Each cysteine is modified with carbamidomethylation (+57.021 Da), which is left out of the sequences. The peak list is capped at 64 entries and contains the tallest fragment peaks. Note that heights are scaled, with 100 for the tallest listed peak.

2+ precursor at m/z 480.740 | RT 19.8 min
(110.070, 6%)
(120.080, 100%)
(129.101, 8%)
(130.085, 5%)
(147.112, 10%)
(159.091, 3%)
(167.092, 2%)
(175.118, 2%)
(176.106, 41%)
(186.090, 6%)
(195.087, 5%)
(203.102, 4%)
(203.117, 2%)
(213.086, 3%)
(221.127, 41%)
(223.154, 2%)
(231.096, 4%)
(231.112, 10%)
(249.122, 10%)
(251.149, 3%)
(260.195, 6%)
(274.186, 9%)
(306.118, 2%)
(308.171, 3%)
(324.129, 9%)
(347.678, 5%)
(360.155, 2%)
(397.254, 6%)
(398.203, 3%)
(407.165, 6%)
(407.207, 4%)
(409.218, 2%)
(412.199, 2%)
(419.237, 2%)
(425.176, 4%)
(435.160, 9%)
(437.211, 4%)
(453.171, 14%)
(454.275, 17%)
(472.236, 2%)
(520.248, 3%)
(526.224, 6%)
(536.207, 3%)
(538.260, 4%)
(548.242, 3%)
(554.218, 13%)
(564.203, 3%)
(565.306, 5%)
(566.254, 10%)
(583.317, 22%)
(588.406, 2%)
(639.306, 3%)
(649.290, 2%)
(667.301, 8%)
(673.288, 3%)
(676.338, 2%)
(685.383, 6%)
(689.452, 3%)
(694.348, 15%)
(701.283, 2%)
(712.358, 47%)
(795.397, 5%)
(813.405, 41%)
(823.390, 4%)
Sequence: FTEEGHIK (confident)
Mods: none | Chemical formula: C43H65N11O14 | Theoretical neutral mass: 959.4712 Da | Matched intensity: 72% | Protein match: histidine kinase (Fjoh_0637, A5FM98) | Position in protein: 453-460 | Species: Flavobacterium johnsoniae | Neutral mass: 959.465 Da
Labelled peaks:
147.112  y1
260.195  y2
397.254  y3
454.275  y4
583.317  y5
712.358  y6
813.405  y7
407.207  y7^2
249.122  b2
701.283  b6
129.101  y1-18
130.085  y1-17
565.306  y5-18
694.348  y6-18
347.678  y6-18^2
795.397  y7-18
398.203  y7-18^2
231.112  b2-18
360.155  b3-18
221.127  a2
673.288  a6
167.092  internal GH-28
195.087  internal GH
203.102  internal TE-28
213.086  internal TE-18
223.154  internal HI-28
231.096  internal TE
251.149  internal HI
306.118  internal EGH-18
308.171  internal GHI
324.129  internal EGH
437.211  internal EGHI
453.171  internal EEGH
110.070  immonium H
120.080  immonium F

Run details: The sample originates from Flavobacterium johnsoniae UW101. The sample: strain: UW101; material: soluble fraction; extract: SDS-PAGE gel bands, trypsin digest. The sample was digested using trypsin. Instrument of acquisition: Orbitrap Fusion Lumos.